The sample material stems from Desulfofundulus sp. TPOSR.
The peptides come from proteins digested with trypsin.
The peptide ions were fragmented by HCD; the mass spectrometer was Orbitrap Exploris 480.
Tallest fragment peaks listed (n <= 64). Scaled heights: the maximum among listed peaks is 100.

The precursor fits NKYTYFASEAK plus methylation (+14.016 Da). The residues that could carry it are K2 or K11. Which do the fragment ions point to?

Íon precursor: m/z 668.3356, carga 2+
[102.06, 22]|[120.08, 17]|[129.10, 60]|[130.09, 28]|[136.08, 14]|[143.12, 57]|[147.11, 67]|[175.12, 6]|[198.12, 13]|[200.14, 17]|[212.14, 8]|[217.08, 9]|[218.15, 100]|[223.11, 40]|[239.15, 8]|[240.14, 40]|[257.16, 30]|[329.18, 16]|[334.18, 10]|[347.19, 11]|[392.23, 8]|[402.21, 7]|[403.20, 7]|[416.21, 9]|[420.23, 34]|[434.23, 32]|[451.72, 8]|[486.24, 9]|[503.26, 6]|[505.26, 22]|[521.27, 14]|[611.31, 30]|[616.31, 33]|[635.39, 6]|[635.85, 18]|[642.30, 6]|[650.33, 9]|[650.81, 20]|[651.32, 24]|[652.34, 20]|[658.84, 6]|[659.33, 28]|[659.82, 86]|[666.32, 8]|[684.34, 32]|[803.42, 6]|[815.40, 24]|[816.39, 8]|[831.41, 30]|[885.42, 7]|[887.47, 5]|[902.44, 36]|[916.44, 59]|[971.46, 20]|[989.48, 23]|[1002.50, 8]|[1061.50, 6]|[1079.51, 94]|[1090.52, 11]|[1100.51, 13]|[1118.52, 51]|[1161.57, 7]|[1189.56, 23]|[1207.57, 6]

With the modification at K2, the peptide reads NK[+14.0157]YTYFASEAK. The observation of y(1) at 147.11, y(2) at 218.15 and y(9) at 1079.51 is consistent with K2 and inconsistent with K11.

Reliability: very likely, 90%
Annotation:
ion	m/z
imm. E	102.06
imm. F	120.08
y(1)-H2O	129.10
y(1)-NH3	130.09
imm. Y	136.08
y(1)	147.11
y(2)-H2O	200.14
int SE	217.08
y(2)	218.15
b(2)-H2O	239.15
b(2)-NH3	240.14
b(2)	257.16
y(3)-H2O	329.18
y(3)	347.19
a(3)	392.23
b(3)-H2O	402.21
b(3)-NH3	403.20
b(6)++	416.21
b(3)	420.23
y(4)	434.23
b(7)++	451.72
b(8)-H2O++	486.24
b(4)-H2O	503.26
y(5)	505.26
b(4)	521.27
y(10)++	611.31
y(6)	652.34
precursor-H2O++	659.33
precursor-NH3++	659.82
b(5)-H2O	666.32
b(5)	684.34
y(7)	815.40
b(6)	831.41
b(7)-NH3	885.42
b(7)	902.44
y(8)	916.44
b(8)-H2O	971.46
b(8)	989.48
y(9)-H2O	1061.50
y(9)	1079.51
a(9)	1090.52
b(9)-H2O	1100.51
b(9)	1118.52
a(10)	1161.57
b(10)	1189.56